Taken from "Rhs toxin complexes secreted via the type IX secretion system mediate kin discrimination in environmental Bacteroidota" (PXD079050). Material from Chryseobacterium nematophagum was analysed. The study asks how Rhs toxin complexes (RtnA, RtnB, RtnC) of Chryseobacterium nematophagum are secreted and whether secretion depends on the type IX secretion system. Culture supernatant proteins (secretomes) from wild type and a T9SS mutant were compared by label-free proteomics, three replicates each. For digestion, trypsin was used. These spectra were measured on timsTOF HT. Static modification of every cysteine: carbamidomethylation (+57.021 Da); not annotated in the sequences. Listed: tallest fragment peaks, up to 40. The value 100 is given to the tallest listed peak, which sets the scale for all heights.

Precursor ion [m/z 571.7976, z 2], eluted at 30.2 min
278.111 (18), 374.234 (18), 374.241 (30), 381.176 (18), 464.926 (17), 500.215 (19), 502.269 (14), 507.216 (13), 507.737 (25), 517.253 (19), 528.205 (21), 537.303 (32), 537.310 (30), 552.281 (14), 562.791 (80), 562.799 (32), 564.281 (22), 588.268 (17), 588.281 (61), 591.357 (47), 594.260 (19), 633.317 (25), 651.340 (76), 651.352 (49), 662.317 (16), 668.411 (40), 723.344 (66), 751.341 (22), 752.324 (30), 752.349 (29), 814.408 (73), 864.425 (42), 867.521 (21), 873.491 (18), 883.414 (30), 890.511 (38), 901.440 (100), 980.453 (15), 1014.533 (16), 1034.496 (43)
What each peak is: y3 +LNK 374.241, y4 +Y 537.303, y5 +N 651.352, y6 +Y 814.408, y7 +S 901.440, y8 +L 1014.533, b5-H2O 588.281, b6-H2O 751.341, b6-NH3 752.324, b7-H2O 864.425, precursor-H2O++ 562.791
Leading candidate: QLSYNYLNK (99%)
PTMs: none
Calculated monoisotopic mass: 1141.5768 Da
Precursor error: +3.4 ppm
Backbone bonds with an ion: 6 of 8
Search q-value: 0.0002
From protein: Uncharacterized protein (D1632_04400, A0A3M7LFU8)
Position in protein: 443-451